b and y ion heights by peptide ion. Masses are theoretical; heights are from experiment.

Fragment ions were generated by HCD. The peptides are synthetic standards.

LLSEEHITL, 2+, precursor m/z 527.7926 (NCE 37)
941.494 <0.220>[y8]  923.483 <0.100>[b8]  828.410 <0.790>[y7]  741.378 <0.100>[y6]  709.352 <0.840>[b6]  612.335 <0.230>[y5]  483.293 <0.490>[y4]  233.150 <0.440>[y2]
227.175 <1.000>[b2]  132.102 <0.360>[y1]

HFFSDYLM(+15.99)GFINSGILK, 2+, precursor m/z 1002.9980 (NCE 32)
1867.930 <0.030>[y16]  1745.799 <0.020>[b15]  1720.861 <0.080>[y15]  1632.715 <0.040>[b14]  1573.793 <0.060>[y14]  1488.662 <0.020>[b12]  1486.761 <0.030>[y13]  1374.619 <0.050>[b11]
1371.734 <0.040>[y12]  1261.535 <0.100>[b10]  1208.671 <0.050>[y11]  1114.466 <0.060>[b9]  1095.587 <0.080>[y10]  1057.445 <0.080>[b8]  948.551 <0.190>[y9]  910.409 <0.160>[b7]
891.530 <0.040>[y8]  797.325 <0.130>[b6]  788.350 <0.020>[b13^2]  744.461 <0.120>[y7]  634.262 <0.190>[b5]  631.377 <0.210>[y6]  631.271 <0.020>[b10^2]  557.737 <0.050>[b9^2]
529.226 <0.030>[b8^2]  519.235 <0.060>[b4]  517.334 <0.140>[y5]  432.203 <0.140>[b3]  430.302 <0.100>[y4]  373.281 <0.030>[y3]  285.135 <1.000>[b2]  260.197 <0.250>[y2]
147.113 <0.150>[y1]

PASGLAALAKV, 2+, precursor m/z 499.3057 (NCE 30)
900.551 <0.490>[y10]  880.525 <0.020>[b10]  829.514 <0.880>[y9]  752.430 <0.180>[b9]  742.482 <0.180>[y8]  685.461 <0.060>[y7]  681.393 <0.220>[b8]  572.377 <0.230>[y6]
568.309 <0.420>[b7]  501.340 <0.180>[y5]  497.272 <0.210>[b6]  440.766 <0.080>[b10^2]  430.302 <0.150>[y4]  426.235 <0.220>[b5]  317.218 <0.290>[y3]  313.151 <0.140>[b4]
256.129 <0.270>[b3]  246.181 <0.560>[y2]  169.097 <1.000>[b2]  118.086 <0.040>[y1]

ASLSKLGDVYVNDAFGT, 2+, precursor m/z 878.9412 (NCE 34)
1433.727 <0.090>[b14]  1398.690 <0.020>[y13]  1362.690 <0.070>[b13]  1247.663 <0.030>[b12]  1133.620 <0.170>[b11]  1034.552 <0.610>[b10]  871.488 <0.690>[b9]  772.420 <0.320>[b8]
717.367 <0.020>[b14^2]  681.849 <0.120>[b13^2]  657.393 <0.150>[b7]  624.262 <0.010>[y6]  600.372 <0.420>[b6]  567.314 <0.040>[b11^2]  517.779 <0.100>[b10^2]  487.287 <0.170>[b5]
436.248 <0.040>[b9^2]  395.193 <0.030>[y4]  386.714 <0.020>[b8^2]  359.193 <0.270>[b4]  324.155 <0.200>[y3]  272.160 <0.090>[b3]  177.087 <0.180>[y2]  159.076 <1.000>[b2]
120.066 <0.140>[y1]

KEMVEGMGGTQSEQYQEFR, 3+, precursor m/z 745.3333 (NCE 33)
1214.544 <0.130>[y9]  1086.485 <0.446>[y8]  1020.449 <0.098>[b10]  999.453 <0.272>[y7]  919.401 <0.098>[b9]  870.410 <0.533>[y6]  862.380 <0.087>[b8]  805.358 <0.130>[b7]
742.352 <0.739>[y5]  674.318 <0.185>[b6]  618.273 <0.098>[b12^2]  617.296 <0.130>[b5]  579.289 <0.500>[y4]  488.254 <0.174>[b4]  451.230 <0.272>[y3]  389.185 <0.076>[b3]
322.187 <0.500>[y2]  258.145 <0.087>[b2]  226.119 <0.109>[y3^2]  175.119 <1.000>[y1]